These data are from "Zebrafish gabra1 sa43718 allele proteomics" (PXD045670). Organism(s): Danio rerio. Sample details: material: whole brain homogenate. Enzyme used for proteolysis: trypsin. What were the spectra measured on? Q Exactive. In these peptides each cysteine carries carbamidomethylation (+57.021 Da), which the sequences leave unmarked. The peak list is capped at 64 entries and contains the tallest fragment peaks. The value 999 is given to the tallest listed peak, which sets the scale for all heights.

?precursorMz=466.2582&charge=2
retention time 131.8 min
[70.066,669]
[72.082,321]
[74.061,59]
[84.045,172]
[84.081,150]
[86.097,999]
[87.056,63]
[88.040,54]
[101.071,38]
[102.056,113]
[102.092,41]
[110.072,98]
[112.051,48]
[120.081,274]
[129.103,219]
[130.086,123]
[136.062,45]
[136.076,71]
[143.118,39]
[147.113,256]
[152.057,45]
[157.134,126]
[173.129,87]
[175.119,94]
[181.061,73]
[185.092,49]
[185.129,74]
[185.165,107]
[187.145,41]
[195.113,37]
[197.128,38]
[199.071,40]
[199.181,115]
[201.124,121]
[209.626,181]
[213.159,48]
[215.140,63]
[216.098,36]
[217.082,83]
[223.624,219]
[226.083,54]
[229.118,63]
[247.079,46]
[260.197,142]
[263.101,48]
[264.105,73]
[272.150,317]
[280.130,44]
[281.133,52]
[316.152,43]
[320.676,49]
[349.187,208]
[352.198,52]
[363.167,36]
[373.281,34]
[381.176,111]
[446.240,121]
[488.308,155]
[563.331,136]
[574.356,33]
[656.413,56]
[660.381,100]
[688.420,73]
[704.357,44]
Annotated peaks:
imm E-H2O	84.045
imm K-NH3	84.081
imm L/I	86.097
imm N	87.056
imm D	88.040
a1	102.056
y1-H2O	129.103
y1-NH3	130.086
y1	147.113
a2	216.098
b2-H2O	226.083
y2	260.197
internal-SID	316.152
y3	373.281
y4	488.308
y6	688.420
Leading candidate: ENSIDILK
ID confidence: tentative
Other contenders: ENSIDIIK - tentative
Leucine and isoleucine cannot be told apart here.
Precursor neutral mass: 930.502 Da